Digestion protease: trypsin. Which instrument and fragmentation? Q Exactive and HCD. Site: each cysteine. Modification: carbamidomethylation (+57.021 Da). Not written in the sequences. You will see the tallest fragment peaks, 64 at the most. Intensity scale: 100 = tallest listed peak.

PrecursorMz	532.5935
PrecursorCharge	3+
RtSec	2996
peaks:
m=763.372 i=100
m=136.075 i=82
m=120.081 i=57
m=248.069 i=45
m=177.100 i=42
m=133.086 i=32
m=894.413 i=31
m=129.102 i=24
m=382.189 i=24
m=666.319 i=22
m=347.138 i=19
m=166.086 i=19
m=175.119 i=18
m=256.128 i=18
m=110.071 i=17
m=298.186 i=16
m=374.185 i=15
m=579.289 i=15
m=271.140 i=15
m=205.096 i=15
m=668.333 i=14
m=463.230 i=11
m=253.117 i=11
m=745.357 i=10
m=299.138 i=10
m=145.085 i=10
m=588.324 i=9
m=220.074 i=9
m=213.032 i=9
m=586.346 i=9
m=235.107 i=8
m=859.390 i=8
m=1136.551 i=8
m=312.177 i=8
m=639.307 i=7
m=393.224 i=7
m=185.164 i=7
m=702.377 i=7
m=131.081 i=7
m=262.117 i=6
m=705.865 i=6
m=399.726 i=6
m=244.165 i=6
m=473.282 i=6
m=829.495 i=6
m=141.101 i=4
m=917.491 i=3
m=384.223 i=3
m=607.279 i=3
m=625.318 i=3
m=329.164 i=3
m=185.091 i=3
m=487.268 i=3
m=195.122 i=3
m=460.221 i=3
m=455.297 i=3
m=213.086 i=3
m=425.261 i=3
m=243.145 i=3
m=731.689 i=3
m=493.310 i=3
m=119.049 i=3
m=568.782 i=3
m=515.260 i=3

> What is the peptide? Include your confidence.
SCVIK[+114.0429]MPSGEFAR [almost certain, 99%]

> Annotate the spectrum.
imm(F) = 120.081, y1+ = 175.119, int PS = 185.091, a2+ = 220.074, b2+ = 248.069, b3+ = 347.138, int K[+114.0429]M = 374.185, y7++ = 382.189, y3+ = 393.224, int VIK[+114.0429] = 455.297, b4+ = 460.221, int IK[+114.0429]M = 487.268, y9++ = 568.782, y5+ = 579.289, y10++ = 625.318, y6+ = 666.319, y7-H2O+ = 745.357, y7+ = 763.372, y8+ = 894.413, y9+ = 1136.551

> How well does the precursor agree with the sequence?
Error -0.6 ppm vs. calculated m/z 532.5938.

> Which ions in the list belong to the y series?
y1, y3, y5, y6, y7, y8, y9 and y10.

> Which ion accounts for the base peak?
The peak at m/z 763.372 is the ion y7+, which here means the last 7 residues (PSGEFAR), charge 1+.

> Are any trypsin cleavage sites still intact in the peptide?
Missed cleavages: none.